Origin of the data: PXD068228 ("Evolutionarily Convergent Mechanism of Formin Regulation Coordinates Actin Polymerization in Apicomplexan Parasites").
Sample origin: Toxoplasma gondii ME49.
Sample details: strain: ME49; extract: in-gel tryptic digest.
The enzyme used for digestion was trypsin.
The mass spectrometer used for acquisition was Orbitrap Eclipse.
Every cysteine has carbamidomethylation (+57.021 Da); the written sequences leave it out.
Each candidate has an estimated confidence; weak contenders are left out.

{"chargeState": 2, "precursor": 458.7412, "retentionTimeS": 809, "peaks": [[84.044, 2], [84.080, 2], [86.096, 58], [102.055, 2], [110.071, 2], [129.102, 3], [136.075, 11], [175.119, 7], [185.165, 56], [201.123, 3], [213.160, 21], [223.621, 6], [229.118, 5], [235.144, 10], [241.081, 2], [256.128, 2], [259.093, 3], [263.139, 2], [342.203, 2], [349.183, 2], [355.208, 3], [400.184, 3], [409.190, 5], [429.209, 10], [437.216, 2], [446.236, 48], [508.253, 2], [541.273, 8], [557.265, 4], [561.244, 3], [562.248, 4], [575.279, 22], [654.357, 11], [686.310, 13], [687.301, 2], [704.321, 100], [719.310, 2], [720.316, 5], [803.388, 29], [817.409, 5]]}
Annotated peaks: y1 +R at 175.119; y3 +SS at 349.183; y4 +P at 446.236; y4++ at 223.621; y5 +E at 575.279; y6 +E at 704.321; y7 +V at 803.388; b2 +IV at 213.160; b3 +E at 342.203; y4-NH3 at 429.209; y5-H2O at 557.265; y6-H2O at 686.310; y6-NH3 at 687.301; a2 at 185.165; internal-VE-CO at 201.123; internal-VE at 229.118; internal-EE-H2O at 241.081; internal-EE at 259.093; imm(E-H2O) at 84.044; imm(L/I) at 86.096; imm(E) at 102.055
Sequences that fit:
#1 IVEEPSSR [0.99]
Formula: C38H65N11O15
Explained intensity: 82%
Cleavages seen: 6 of 7
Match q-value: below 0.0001
Protein match: phosphoenolpyruvate carboxykinase (ATP) (TGME49_289650, A0A125YIU8)
Organism: Toxoplasma gondii
Measured neutral mass: 915.468 Da
Residues the ladder does not order: none